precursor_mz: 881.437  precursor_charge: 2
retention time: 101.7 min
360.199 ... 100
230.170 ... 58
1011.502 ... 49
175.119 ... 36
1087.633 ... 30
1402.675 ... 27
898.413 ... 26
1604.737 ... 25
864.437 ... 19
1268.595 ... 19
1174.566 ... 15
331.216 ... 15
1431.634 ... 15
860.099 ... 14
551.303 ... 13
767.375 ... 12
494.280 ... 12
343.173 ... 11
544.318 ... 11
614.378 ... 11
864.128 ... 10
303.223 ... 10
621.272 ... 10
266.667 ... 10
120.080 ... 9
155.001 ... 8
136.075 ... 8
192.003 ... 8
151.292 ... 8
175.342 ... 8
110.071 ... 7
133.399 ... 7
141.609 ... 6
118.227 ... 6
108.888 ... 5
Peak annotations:
| m/z | ion |
|---|---|
| 136.075 | Imm-Y |
| 175.119 | y_1 |
| 230.170 | cleaved tag |
| 303.223 | a_1 |
| 331.216 | b_1 |
| 343.173 | y_3-NH3 |
| 360.199 | y_3 |
| 494.280 | b_2 |
| 551.303 | b_3 |
| 767.375 | b_5 |
| 898.413 | b_6 |
| 1011.502 | b_7 |
| 1174.566 | b_8 |
| 1268.595 | y_11 |
| 1402.675 | b_10 |
Interpretation: (tmt)-TYGESMLYLDGQR - 99%
Monoisotopic mass: 1760.8606 Da
Intensity explained: 65%
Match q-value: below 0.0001
Source protein: HotDog ACOT-type domain-containing protein (ACOT9, A0ABI7VY20)

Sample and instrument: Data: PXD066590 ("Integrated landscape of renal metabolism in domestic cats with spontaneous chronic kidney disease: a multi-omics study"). The sample was sourced from Felis catus. Experimental condition: material: kidney medulla. Protein digestion was performed with trypsin. Acquired on Orbitrap Fusion Lumos.